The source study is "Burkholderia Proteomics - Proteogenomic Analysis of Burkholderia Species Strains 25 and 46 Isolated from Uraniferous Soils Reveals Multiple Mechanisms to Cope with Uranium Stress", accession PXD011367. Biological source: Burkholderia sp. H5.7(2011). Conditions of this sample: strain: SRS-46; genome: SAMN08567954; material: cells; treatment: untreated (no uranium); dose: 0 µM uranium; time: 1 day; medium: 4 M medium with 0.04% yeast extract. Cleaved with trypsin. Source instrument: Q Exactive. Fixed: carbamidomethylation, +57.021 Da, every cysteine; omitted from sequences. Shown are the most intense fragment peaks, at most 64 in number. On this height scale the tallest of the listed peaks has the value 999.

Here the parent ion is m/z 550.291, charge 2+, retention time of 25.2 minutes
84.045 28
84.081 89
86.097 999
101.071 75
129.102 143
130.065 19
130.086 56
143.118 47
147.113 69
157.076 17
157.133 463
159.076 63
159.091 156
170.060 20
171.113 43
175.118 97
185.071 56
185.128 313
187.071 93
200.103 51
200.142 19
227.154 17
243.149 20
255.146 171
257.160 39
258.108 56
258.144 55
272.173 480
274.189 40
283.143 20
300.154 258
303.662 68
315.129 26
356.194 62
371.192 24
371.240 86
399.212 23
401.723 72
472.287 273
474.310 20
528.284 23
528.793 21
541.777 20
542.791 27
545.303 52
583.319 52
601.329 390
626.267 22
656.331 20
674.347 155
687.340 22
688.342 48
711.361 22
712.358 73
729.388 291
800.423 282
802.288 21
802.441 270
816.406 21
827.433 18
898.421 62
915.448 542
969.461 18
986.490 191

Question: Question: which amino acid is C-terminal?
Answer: Arginine (R)

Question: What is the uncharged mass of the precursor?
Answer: 1098.567 Da, from (m/z − 1.00728) × 2.

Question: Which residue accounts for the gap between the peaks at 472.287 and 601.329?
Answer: The two peaks differ by 129.042; this matches glutamate (E), residue mass 129.043.

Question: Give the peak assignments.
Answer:
175.118,y(1)
272.173,y(2)
371.240,y(3)
472.287,y(4)
601.329,y(5)
729.388,y(6)
800.423,y(7)
915.448,y(8)
986.490,y(9)
185.128,b(2)
300.154,b(3)
371.192,b(4)
255.146,y(2)-NH3
583.319,y(5)-H2O
712.358,y(6)-NH3
356.194,y(6)-H2O²⁺
898.421,y(8)-NH3
969.461,y(9)-NH3
157.133,a(2)
541.777,precursor-NH3²⁺
159.076,internal AD-CO
187.071,internal AD
200.103,internal AQ
258.108,internal QE
315.129,internal DAQ
84.045,imm. E-H2O
86.097,imm. L/I
101.071,imm. Q

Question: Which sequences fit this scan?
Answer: LADAQETVPR, confident, 99%

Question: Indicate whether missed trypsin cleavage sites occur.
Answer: Count: 0.